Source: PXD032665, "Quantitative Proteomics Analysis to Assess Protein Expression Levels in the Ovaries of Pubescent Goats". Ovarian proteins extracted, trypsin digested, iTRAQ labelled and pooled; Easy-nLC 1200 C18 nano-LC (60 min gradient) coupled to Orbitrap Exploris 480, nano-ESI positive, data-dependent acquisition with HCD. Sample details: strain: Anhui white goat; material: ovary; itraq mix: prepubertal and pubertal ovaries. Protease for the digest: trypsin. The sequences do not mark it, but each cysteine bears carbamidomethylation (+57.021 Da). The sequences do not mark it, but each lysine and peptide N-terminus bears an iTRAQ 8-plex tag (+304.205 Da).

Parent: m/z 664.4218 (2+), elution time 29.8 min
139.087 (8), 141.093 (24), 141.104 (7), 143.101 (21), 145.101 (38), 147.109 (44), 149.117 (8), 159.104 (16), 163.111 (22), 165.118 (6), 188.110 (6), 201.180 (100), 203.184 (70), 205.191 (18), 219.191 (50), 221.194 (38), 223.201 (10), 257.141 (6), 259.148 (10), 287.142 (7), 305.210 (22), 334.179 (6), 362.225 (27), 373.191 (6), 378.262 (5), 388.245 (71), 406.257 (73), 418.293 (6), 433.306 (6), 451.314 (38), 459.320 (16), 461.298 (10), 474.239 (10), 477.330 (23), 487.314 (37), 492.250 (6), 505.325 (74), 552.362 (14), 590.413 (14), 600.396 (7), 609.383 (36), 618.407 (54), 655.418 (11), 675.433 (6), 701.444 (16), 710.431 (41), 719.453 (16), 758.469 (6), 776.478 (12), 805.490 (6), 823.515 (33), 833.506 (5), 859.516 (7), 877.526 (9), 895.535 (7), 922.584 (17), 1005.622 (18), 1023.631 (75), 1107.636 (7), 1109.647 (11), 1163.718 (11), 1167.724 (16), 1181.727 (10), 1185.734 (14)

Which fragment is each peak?
451.31: y1 +K | 552.36: y2 +T | 609.38: y3 +G | 710.43: y4 +T | 823.52: y5 +L | 922.58: y6 +V | 406.26: b1 +T | 505.33: b2 +V | 618.41: b3 +L | 719.45: b4 +T | 776.48: b5 +G | 877.53: b6 +T | 433.31: y1-H2O | 487.31: b2-H2O | 600.40: b3-H2O | 701.44: b4-H2O | 758.47: b5-H2O | 859.52: b6-H2O | 378.26: a1 | 477.33: a2 | 590.41: a3 | 655.42: precursor-H2O++ | 305.21: cleaved tag

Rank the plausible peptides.
TVLTGTK
Match confidence: almost certain
Other contenders: none found

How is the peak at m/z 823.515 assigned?
It is y5 at m/z 823.515: the last 5 residues (LTGTK), charge 1+.

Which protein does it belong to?
Perilipin-4 (PLIN4, A0A452E3E5), residues 110 to 116.